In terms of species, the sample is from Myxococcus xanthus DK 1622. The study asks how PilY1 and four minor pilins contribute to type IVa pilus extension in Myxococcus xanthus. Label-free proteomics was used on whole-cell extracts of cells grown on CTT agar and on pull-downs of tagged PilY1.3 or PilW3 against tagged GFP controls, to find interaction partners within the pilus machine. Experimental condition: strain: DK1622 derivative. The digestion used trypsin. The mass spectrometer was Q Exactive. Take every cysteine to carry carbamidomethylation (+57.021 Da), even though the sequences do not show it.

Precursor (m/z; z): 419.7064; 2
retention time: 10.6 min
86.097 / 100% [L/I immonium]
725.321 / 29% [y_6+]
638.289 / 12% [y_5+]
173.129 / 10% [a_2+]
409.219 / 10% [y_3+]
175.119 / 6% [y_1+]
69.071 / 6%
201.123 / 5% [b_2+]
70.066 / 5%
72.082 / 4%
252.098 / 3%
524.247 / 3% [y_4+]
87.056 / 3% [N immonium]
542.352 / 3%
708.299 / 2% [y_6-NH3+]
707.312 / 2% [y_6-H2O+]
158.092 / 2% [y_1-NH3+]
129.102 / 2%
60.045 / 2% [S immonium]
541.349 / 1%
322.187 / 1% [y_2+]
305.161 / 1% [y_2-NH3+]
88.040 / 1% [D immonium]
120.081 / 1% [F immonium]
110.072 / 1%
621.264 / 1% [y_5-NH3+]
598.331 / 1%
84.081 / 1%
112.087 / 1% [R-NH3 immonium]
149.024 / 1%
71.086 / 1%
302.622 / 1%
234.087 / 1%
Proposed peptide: ISNDSFR [almost certain, 99%]
Mods: none | Formula: C35H55N11O13 | Precursor error: +0.2 ppm | Bonds covered: 6 of 6 | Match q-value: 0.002 | Protein: Type IV major pilin protein PilA (pilA, Q59589) | Protein's organism: Myxococcus xanthus | Order taken from the database: none